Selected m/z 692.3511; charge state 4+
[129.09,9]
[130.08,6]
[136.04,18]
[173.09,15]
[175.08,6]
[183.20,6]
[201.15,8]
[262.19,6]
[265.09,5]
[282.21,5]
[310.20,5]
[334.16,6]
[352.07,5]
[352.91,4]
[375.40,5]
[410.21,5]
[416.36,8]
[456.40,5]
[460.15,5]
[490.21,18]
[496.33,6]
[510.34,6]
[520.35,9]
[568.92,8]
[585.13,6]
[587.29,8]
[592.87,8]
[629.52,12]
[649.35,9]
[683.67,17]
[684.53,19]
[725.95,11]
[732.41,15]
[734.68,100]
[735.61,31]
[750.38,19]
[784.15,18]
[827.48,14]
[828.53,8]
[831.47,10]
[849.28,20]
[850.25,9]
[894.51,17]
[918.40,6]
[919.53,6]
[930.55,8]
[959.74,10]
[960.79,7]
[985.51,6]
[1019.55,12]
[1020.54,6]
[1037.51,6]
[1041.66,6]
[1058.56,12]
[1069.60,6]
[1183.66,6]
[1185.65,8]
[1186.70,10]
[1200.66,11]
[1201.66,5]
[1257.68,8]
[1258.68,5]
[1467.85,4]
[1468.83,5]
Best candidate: RTFDETVSTYVPLAQQVEDFHKR
Estimated probability: 99%
Mods: none
Formula: C123H188N34O39
Theoretical neutral mass: 2765.3773 Da
Intensity explained: 54%
Bonds covered: 13 of 22
Protein: Targeting protein for Xklp2 (TPX2, Q9ULW0)
Measured neutral mass: 2765.375 Da
Peaks accounted for:
mz,ion
175.08,y1
587.29,y4
831.47,y6
930.55,y7
1058.56,y8
1186.70,y9
1257.68,y10
629.52,y10 2+
1467.85,y12
734.68,y12 2+
490.21,y12 3+
784.15,y13 2+
520.35,b4
649.35,b5
750.38,b6
1037.51,b9
1200.66,b10
1041.66,y8-NH3
732.41,b6-H2O
918.40,b8-H2O
1019.55,b9-H2O
1183.66,b10-NH3
129.09,a1
416.36,y6 2+ or b7-H2O 2+
959.74,y16 2+ or b17-H2O 2+
136.04,Y immonium
1201.66,b10 iso1
1258.68,y10 iso1

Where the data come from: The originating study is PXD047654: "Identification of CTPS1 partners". Sample source (organism): Homo sapiens. Recorded for this sample: strain: HEK293T; material: cells; extract: GFP-Trap immunoprecipitate, on-bead tryptic digest. The digestion used trypsin. Fragmentation was carried out by HCD, with Orbitrap Fusion as the instrument. MS2 resolution: low (0.5 m/z tolerance).